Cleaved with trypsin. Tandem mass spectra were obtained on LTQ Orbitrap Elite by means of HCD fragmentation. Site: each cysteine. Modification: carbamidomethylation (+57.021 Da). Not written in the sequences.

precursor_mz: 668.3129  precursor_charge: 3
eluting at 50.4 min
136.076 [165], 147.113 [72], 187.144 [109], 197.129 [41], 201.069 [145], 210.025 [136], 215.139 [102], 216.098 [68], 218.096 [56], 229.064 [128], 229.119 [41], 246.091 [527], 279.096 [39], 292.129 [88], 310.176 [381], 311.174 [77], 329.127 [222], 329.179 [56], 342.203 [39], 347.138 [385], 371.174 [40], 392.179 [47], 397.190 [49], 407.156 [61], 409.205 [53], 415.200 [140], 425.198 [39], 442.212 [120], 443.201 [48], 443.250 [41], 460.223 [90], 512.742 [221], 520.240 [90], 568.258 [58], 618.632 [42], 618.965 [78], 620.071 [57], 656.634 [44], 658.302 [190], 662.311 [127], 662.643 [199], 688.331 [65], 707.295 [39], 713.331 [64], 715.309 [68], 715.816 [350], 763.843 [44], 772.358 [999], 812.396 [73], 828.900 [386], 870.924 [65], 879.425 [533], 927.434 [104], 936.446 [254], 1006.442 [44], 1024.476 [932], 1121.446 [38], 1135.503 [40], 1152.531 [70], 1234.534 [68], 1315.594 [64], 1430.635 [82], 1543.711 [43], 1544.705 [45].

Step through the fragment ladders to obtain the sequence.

The precursor, m/z 668.3129 with charge state 3+, has neutral mass 2001.917 Da.

y ions in order from the C-terminus, measured from water plus a proton (19.018):
y1 147.113: +128.095 = K
y2 310.176: +163.063 = Y
y3 425.198: +115.022 = D
y5 713.331: +288.133 = perhaps C(+57.02) + K (order unknown)
y6 812.396: +99.065 = V
y8 1024.476: +212.080 = perhaps D + P (order unknown)
y9 1152.531: +128.055 = Q
y10 1315.594: +163.063 = Y
y11 1430.635: +115.041 = D
y12 1543.711: +113.076 = L/I
Last y ion to whole peptide (MH+): 459.21 = a gap (residues unknown)

Reading from the N-terminal end, the b series starts at a proton (1.007):
b2 246.091: +245.084 = perhaps M + N (order unknown)
b3 347.138: +101.047 = T
b4 460.223: +113.085 = L/I
b6 688.331: +228.108 = perhaps D + L/I, or E + V, or M + P (order unknown)

Together the steps give {245.084}TLLDYQ{212.080}V{288.133}DYK, with each open stretch written as its mass. Leu and Ile weigh the same, so both are written L.

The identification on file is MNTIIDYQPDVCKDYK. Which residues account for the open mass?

MN accounts for the 245.084 gap (calc. 245.083).
PD accounts for the 212.080 gap (calc. 212.080).
C[+57.0215]K accounts for the 288.133 gap (calc. 288.126).
Total: 2001.918 Da calculated, 2001.917 Da from the precursor.

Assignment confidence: 99%
Annotated peaks:
136.08 Imm-Y
147.11 y1
187.14 internal-TI-28
197.13 internal-TI-18
215.14 internal-TI
216.10 internal-NT
218.10 a2
229.06 b2-17
229.12 internal-ID
246.09 b2
279.10 internal-DY
292.13 internal-YQ
310.18 y2
329.13 b3-18
329.18 internal-NTI
342.20 internal-IID
347.14 b3
392.18 internal-IDY
407.16 internal-DYQ
425.20 y3
442.21 b4-18
443.25 internal-TIID
460.22 b4
512.74 y8(2+)
520.24 internal-IDYQ
568.26 y9-17(2+)
658.30 y10(2+)
662.31 prec-18(3+)
662.64 prec-17(3+)
688.33 b6
713.33 y5
715.31 internal-PDVCKD
715.82 y11(2+)
763.84 y12-17(2+)
772.36 y12(2+)
812.40 y6
828.90 y13(2+)
879.43 y14(2+)
936.45 y15(2+)
1024.48 y8
1135.50 y9-17
1152.53 y9
1315.59 y10
1430.64 y11
1543.71 y12
1544.71 y12 13C